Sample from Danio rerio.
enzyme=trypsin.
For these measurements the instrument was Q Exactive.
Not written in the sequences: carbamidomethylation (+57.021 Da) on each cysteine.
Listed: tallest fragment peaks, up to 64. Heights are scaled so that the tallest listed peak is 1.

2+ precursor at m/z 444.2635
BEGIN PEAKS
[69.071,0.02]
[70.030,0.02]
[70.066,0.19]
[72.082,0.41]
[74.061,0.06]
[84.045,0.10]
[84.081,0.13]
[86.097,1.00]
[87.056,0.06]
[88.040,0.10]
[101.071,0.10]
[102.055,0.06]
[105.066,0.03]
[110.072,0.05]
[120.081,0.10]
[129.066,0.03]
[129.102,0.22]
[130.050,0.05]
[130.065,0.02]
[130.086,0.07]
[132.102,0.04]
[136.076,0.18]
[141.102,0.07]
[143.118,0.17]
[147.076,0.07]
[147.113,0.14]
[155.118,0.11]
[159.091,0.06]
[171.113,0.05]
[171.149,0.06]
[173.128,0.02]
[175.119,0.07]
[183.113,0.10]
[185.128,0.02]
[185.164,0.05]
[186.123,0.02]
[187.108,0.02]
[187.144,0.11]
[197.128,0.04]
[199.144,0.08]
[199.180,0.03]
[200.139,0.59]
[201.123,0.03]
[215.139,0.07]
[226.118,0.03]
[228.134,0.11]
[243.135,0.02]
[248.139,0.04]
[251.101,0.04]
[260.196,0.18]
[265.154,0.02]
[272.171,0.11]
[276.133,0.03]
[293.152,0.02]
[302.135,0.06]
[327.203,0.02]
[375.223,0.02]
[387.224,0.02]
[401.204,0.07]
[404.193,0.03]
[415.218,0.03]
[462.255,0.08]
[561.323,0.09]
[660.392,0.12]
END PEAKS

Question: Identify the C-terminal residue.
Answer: K, lysine.

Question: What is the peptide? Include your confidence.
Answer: NIVVSDIK - 99%

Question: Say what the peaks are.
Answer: 72.082 immonium V, 84.081 immonium K-17, 86.097 immonium L/I, 87.056 a1, 88.040 immonium D, 129.102 y1-18, 130.086 y1-17, 147.113 y1, 171.149 int. VV-28, 187.108 int. VS, 199.144 int. VV, 200.139 a2, 228.134 b2, 260.196 y2, 302.135 int. VSD, 327.203 b3, 375.223 y3, 401.204 int. VVSD, 415.218 int. VSDI, 462.255 y4, 561.323 y5, 660.392 y6

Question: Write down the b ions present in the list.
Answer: b2 and b3.

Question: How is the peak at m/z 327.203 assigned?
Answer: m/z 327.203 is labelled b3, which refers to the first 3 residues (NIV), charge 1+.